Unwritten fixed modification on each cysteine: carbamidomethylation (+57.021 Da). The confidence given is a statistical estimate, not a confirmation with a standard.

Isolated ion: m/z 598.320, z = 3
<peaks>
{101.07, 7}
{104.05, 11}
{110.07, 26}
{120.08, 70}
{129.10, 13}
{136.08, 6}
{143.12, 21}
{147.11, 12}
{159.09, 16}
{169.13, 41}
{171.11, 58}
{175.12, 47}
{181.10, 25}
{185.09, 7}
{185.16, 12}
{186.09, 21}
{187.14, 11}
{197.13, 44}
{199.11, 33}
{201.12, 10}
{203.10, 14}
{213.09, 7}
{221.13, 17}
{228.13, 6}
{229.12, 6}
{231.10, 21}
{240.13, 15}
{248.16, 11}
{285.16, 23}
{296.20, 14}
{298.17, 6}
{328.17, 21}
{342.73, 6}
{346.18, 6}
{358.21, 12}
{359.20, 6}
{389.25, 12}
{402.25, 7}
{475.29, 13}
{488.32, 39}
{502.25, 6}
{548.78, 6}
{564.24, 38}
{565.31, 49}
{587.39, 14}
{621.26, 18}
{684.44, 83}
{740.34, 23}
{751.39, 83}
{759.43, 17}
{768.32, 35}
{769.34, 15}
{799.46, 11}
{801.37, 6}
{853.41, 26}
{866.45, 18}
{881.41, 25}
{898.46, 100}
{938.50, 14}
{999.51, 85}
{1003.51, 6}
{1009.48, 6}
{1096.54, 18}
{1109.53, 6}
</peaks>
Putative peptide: RYEN[Deamidated]GFILDPVVITR
Est. probability: 0.90
Modifications: deamidation on N4 | Elemental formula: C82H129N21O24 | Backbone bonds with an ion: 9 of 14 | From protein: Inosine-5'-monophosphate dehydrogenase (NCU03117, Q7SFX7) | Residues: 121-135 | Measured neutral mass: 1791.938 Da
Fragment ions: 684.44 -> y6, 120.08 -> immonium F, 175.12 -> y1, 488.32 -> y4, 564.24 -> b4, 853.41 -> a7, 881.41 -> b7, 621.26 -> b5, 296.20 -> internal PVV, 587.39 -> y5, 389.25 -> y3, 799.46 -> y7, 136.08 -> immonium Y, 1109.53 -> b9, 342.73 -> y6²⁺

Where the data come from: Sample source (organism): Neurospora crassa. The digesting enzyme was trypsin. For these measurements the instrument was Q Exactive.